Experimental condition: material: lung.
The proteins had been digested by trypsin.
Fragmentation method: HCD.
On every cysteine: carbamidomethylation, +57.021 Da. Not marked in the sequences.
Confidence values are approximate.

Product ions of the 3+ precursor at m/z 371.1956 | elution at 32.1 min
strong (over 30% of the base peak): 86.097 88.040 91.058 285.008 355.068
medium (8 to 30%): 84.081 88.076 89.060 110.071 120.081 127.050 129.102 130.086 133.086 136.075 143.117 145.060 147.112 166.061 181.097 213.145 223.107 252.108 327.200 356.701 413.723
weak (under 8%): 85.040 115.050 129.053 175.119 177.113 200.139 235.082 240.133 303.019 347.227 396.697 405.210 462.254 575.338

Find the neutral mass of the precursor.
From (m/z − 1.00728) × 3 we get 1110.565 Da.

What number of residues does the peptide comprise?
Residues: 10.

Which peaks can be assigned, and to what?
m/z 147.112: y1
m/z 347.227: y3
m/z 462.254: y4
m/z 575.338: y5
m/z 356.701: y6(2+)
m/z 413.723: y7(2+)
m/z 129.102: y1-18
m/z 130.086: y1-17
m/z 405.210: y7-17(2+)
m/z 88.040: a1
m/z 145.060: a2
m/z 84.081: K-17 immonium
m/z 86.097: L/I immonium
m/z 110.071: H immonium

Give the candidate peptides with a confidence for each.
DGLNHLDSLK [confident, 99%]